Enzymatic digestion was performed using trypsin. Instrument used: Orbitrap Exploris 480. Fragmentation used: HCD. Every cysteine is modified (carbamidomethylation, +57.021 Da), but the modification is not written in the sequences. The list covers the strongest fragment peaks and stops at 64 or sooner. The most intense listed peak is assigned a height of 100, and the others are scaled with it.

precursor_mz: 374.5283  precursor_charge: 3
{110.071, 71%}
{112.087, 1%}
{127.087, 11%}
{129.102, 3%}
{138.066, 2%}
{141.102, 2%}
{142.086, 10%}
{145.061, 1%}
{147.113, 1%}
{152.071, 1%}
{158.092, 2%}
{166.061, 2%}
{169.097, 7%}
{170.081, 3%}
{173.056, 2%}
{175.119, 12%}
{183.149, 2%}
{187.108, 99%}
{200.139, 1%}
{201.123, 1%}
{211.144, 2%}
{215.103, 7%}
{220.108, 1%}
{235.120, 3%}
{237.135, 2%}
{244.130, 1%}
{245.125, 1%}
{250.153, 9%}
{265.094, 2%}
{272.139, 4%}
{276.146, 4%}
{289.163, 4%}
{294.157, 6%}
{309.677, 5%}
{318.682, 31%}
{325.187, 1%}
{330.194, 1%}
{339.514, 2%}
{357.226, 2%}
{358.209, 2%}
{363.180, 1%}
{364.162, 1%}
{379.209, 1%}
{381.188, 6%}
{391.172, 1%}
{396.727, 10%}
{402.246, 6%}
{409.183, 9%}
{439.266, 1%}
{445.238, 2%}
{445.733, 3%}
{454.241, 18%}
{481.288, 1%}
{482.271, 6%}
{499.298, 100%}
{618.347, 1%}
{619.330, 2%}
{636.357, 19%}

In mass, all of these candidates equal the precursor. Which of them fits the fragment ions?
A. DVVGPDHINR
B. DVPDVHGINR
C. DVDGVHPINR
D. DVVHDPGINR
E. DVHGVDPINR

C, DVDGVHPINR.

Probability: 99%
Fragment assignments: 110.071 = imm H, 112.087 = imm R-NH3, 145.061 = int. DG-CO, 158.092 = y1-NH3, 173.056 = int. DG, 175.119 = y1, 183.149 = int. PI-CO, 187.108 = a2, 211.144 = int. PI, 215.103 = b2, 235.120 = int. HP, 237.135 = int. VH, 250.153 = y4^2, 272.139 = y2-NH3, 289.163 = y2, 294.157 = int. GVH, 318.682 = y5^2, 325.187 = int. PIN, 396.727 = y7^2, 402.246 = y3, 409.183 = int. DGVH, 445.238 = y8-H2O^2, 454.241 = y8^2, 481.288 = y4-H2O, 482.271 = y4-NH3, 499.298 = y4, 619.330 = y5-NH3, 636.357 = y5